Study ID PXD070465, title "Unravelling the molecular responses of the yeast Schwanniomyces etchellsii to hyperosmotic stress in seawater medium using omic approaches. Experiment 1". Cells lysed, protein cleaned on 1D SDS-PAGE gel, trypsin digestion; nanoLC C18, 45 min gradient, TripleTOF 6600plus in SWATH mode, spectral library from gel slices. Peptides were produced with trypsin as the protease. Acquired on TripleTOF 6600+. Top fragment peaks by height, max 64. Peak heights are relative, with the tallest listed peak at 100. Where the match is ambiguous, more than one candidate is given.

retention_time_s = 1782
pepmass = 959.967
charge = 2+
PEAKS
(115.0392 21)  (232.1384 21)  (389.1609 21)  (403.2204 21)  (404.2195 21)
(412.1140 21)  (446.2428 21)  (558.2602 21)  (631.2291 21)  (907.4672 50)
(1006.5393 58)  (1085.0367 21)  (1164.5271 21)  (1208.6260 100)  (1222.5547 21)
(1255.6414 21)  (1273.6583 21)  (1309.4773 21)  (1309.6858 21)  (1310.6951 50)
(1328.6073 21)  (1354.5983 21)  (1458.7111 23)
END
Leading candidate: FAGGNYTTTVEGFIGATGR - 90%
Elemental formula: C85H127N23O28; Monoisotopic mass: 1917.9221 Da; Backbone bonds with an ion: 7 of 18; Observed mass: 1917.919 Da; Residues whose order the peaks leave open: F1-Y6, E11-I14, A16-T17, G18-R19
Peak identities:
232.1384 y2
403.2204 internal TTTV
404.2195 y4
907.4672 y9
1006.5393 y10
1208.6260 y12
1309.6858 y13
1458.7111 b14